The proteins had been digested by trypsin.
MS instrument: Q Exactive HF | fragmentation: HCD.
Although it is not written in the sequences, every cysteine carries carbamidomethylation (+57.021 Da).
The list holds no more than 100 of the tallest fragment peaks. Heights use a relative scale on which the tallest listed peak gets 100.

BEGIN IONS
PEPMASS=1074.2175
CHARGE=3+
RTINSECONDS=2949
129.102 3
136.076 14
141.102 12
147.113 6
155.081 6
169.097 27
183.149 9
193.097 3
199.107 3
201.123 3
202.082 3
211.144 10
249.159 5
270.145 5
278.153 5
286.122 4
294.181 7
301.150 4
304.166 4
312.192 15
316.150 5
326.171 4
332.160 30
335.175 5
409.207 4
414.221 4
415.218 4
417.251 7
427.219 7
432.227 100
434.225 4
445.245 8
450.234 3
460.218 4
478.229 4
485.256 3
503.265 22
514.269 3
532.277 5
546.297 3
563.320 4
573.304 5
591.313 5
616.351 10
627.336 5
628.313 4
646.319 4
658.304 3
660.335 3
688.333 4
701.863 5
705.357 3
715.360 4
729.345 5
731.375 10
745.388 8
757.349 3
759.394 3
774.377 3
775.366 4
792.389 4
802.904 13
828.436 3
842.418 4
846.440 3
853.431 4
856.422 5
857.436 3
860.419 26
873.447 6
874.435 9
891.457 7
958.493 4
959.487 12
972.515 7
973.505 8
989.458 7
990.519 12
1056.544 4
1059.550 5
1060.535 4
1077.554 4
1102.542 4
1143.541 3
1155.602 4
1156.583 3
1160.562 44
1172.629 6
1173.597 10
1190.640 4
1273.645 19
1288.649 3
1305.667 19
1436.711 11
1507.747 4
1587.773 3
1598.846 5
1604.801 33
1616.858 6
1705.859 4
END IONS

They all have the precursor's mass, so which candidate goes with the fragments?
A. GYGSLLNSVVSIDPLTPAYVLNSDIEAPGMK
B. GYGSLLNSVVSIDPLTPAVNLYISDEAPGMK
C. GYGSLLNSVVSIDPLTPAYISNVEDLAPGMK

Candidate C: GYGSLLNSVVSIDPLTPAYISNVEDLAPGMK. Tally of matched b and y ions: 25 for A, 22 for B and 28 for C.

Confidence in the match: very strong, 99%
What each peak is:
- 129.10: y1-H2O
- 136.08: immonium Y
- 141.10: int(PA-CO)
- 147.11: y1
- 155.08: int(PG)
- 169.10: int(PA)
- 183.15: int(PL-CO)
- 193.10: a2
- 199.11: int(TP)
- 201.12: int(SL)
- 202.08: int(NS)
- 211.14: int(PL)
- 270.15: int(TPA)
- 278.15: y2
- 286.12: int(PGM)
- 294.18: int(PLT-H2O)
- 301.15: int(NSV)
- 312.19: int(PLT)
- 316.15: int(SID)
- 326.17: int(IDP)
- 332.16: int(PAY)
- 335.18: y3
- 415.22: int(VSID)
- 427.22: int(DPLT)
- 432.23: y4
- 445.25: int(PAYI)
- 450.23: a5
- 460.22: b5-H2O
- 478.23: b5
- 503.27: y5
- 532.28: int(PAYIS)
- 563.32: a6
- 573.30: b6-H2O
- 591.31: b6
- 616.35: y6
- 646.32: int(PAYISN)
- 688.33: b7-NH3
- 705.36: b7
- 731.38: y7
- 774.38: b8-H2O
- 775.37: b8-NH3
- 792.39: b8
- 802.90: y15++
- 853.43: y16++
- 860.42: y8
- 873.45: b9-H2O
- 874.44: b9-NH3
- 891.46: b9
- 958.49: y18++
- 959.49: y9
- 972.52: b10-H2O
- 973.51: b10-NH3
- 990.52: b10
- 1059.55: b11-H2O
- 1060.54: b11-NH3
- 1077.55: b11
- 1143.54: y11-NH3
- 1160.56: y11
- 1172.63: b12-H2O
- 1190.64: b12
- 1273.65: y12
- 1288.65: b13-NH3
- 1305.67: b13
- 1436.71: y13
- 1507.75: y14
- 1587.77: y15-NH3
- 1598.85: b16-H2O
- 1604.80: y15
- 1616.86: b16
- 1705.86: y16